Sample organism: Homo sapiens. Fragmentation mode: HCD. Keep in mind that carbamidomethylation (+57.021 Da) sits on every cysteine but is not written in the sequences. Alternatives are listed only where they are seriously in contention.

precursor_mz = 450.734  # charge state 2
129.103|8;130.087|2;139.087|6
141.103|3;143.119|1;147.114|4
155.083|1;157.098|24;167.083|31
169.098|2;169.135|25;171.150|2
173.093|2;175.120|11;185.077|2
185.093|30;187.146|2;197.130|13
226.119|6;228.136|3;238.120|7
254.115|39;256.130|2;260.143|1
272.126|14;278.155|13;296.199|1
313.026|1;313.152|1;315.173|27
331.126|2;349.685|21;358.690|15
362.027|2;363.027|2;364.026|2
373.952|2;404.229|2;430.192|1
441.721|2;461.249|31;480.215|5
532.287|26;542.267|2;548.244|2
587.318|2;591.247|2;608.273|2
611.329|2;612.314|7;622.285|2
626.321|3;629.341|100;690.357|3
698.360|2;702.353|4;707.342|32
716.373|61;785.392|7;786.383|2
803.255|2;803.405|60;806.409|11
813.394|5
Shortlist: {"PSSPAGSAAR": "99%"}
Modifications: none; Calculated mass: 899.4461 Da; Explained intensity: 75%; Protein match: Coiled-coil domain-containing protein 117 (CCDC117, Q8IWD4); Residues: 51-60; Taxon: Homo sapiens; Residues whose order the peaks leave open: S7-A9
Explained peaks: 141.103 -> internal PA-CO | 157.098 -> a2+ | 167.083 -> b2-H2O+ | 169.098 -> internal PA | 175.120 -> y1+ | 185.093 -> b2+ | 226.119 -> internal PAG | 238.120 -> internal SPA-H2O | 254.115 -> b3-H2O+ | 256.130 -> internal SPA | 272.126 -> b3+ | 313.152 -> internal SPAG | 315.173 -> y7++ | 349.685 -> y8-H2O++ | 358.690 -> y8++ | 404.229 -> y4+ | 461.249 -> y5+ | 532.287 -> y6+ | 611.329 -> y7-H2O+ | 612.314 -> y7-NH3+ | 629.341 -> y7+ | 698.360 -> y8-H2O+ | 716.373 -> y8+ | 785.392 -> y9-H2O+ | 786.383 -> y9-NH3+ | 803.405 -> y9+